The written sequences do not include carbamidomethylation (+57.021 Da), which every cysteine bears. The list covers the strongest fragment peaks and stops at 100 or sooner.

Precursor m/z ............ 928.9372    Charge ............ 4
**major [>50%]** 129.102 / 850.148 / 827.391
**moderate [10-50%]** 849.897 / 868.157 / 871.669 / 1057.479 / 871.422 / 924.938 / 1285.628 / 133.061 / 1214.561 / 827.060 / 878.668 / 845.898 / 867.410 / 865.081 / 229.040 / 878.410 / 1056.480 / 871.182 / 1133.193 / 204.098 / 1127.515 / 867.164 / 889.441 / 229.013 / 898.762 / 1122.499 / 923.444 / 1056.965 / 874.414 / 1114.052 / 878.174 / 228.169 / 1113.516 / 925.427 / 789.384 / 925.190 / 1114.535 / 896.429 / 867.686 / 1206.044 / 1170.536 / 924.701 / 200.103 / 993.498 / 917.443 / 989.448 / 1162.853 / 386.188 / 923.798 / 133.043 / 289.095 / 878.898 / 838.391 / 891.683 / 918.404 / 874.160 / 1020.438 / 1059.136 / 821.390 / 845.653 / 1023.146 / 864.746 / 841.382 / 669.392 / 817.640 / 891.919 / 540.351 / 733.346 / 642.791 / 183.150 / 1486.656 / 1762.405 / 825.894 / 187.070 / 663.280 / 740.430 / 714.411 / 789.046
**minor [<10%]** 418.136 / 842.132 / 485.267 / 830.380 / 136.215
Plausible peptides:
1) KVAQLEAQCQEPCKDTVQIHDITGKDCQDIAN (90%)
Modified residues: only the fixed ones
Precursor mass error: -2.5 ppm
Species: Homo sapiens
Measured neutral mass: 3711.720 Da
Matched peaks:
133.043  imm(C(cam))
133.061  y1
187.070  y2-NH3
204.098  y2
228.169  b2
418.136  CQE internal
540.351  b5
669.392  b6
740.430  b7
827.060  b21^3
827.391  b14-NH3^2
864.746  b22^3
865.081  b22^3 iso1
917.443  b24^3
1020.438  y9
1114.052  b19^2
1170.536  b30^3
1206.044  y21-NH3^2
1214.561  y21^2
1285.628  b11
1486.656  y13

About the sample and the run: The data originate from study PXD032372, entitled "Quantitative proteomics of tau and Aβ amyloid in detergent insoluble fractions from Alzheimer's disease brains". The specimen is from Homo sapiens. Experimental condition: material: frontal cortex; clinical group: Alzheimer's disease. The peptides come from proteins digested with Lys-N. MS instrument: Orbitrap Eclipse | fragmentation: HCD.